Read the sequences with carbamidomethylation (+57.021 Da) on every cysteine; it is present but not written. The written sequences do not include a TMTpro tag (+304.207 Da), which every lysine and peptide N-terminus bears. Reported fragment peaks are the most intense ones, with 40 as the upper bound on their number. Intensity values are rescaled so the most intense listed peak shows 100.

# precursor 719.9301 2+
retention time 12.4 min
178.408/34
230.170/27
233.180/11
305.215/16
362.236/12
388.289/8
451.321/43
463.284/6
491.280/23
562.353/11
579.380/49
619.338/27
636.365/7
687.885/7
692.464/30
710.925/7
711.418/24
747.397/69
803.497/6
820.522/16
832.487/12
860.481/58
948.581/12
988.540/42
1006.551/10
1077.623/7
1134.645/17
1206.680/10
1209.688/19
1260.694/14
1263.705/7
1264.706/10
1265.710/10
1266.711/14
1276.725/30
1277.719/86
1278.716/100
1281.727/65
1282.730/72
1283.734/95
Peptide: GEQQIQK [very high]
Mods: only the fixed ones
Formula: C50[13C]14H109N13[15N]4O19
Error: +1.4 ppm
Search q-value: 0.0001
Species: Homo sapiens
Neutral mass: 1437.846 Da
Stretches of unproven order: none
Fragment assignments:
- 747.397: b4
- 860.481: b5
- 579.380: y2
- 451.321: y1
- 988.540: b6
- 692.464: y3
- 619.338: b3
- 711.418: parent-NH3 2+
- 491.280: b2
- 820.522: y4
- 305.215: whole tag
- 948.581: y5
- 362.236: b1
- 832.487: a5
- 562.353: y2-NH3
- 710.925: parent-H2O 2+
- 1077.623: y6
- 463.284: a2
- 803.497: y4-NH3

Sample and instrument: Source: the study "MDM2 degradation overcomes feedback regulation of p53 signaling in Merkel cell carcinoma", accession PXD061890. The sample comes from Homo sapiens. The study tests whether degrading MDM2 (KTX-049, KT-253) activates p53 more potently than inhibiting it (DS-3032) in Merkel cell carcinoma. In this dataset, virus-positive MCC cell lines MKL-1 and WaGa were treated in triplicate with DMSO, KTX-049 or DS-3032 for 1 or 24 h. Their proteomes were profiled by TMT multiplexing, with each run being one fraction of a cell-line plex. Digested with trypsin. Peptides were fragmented with HCD and the spectra were recorded on Orbitrap Fusion Lumos.